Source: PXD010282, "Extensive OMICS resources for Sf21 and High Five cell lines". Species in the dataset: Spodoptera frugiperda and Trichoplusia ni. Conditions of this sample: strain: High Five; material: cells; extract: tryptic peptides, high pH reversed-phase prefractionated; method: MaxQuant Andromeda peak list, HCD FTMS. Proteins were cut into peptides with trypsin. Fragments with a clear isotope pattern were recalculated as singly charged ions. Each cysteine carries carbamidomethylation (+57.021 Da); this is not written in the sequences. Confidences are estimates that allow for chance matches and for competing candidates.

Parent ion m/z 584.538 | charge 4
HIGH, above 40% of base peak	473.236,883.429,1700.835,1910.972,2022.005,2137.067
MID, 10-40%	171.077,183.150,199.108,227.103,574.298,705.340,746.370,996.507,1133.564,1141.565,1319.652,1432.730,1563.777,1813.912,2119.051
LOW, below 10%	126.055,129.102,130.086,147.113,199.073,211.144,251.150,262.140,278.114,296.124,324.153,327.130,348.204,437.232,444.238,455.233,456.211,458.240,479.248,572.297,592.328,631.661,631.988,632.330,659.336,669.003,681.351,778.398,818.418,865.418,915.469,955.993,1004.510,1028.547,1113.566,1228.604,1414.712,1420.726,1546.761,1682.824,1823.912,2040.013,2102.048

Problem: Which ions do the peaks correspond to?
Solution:
| m/z | ion |
|---|---|
| 129.102 | y1-H2O |
| 130.086 | y1-NH3 |
| 147.113 | y1 |
| 171.077 | a2 |
| 183.150 | internal-PI-CO |
| 199.073 | b2 |
| 199.108 | internal-PE-CO |
| 211.144 | internal-PI |
| 227.103 | internal-PE |
| 251.150 | internal-IH |
| 262.140 | y2 |
| 278.114 | b3-H2O |
| 296.124 | b3 |
| 327.130 | internal-PND |
| 348.204 | internal-PIH |
| 437.232 | internal-LWH |
| 456.211 | y4-NH3 |
| 473.236 | y4 |
| 479.248 | internal-PIHM |
| 574.298 | internal-PEPIH |
| 592.328 | internal-PIHML |
| 659.336 | y6 |
| 705.340 | internal-PEPIHM |
| 746.370 | y7 |
| 865.418 | y8-H2O |
| 883.429 | y8 |
| 955.993 | y16²⁺ |
| 996.507 | y9 |
| 1133.564 | y10 |
| 1319.652 | y11 |
| 1414.712 | y12-H2O |
| 1432.730 | y12 |
| 1546.761 | y13-NH3 |
| 1563.777 | y13 |
| 1682.824 | y14-H2O |
| 1700.835 | y14 |
| 1813.912 | y15 |
| 1910.972 | y16 |
| 2022.005 | y17-H2O |
| 2040.013 | y17 |
| 2119.051 | y18-H2O |
| 2137.067 | y18 |

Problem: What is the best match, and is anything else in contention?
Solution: [Gln->pyro-Glu]-QSPEPIHMLWHIHSSVPNDK
Reliability: 99%
Runners-up: -

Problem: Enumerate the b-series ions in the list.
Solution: b2 and b3.

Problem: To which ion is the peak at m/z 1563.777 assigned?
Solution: The signal at m/z 1563.777 is annotated y13: the last 13 residues (MLWHIHSSVPNDK), charge 1+.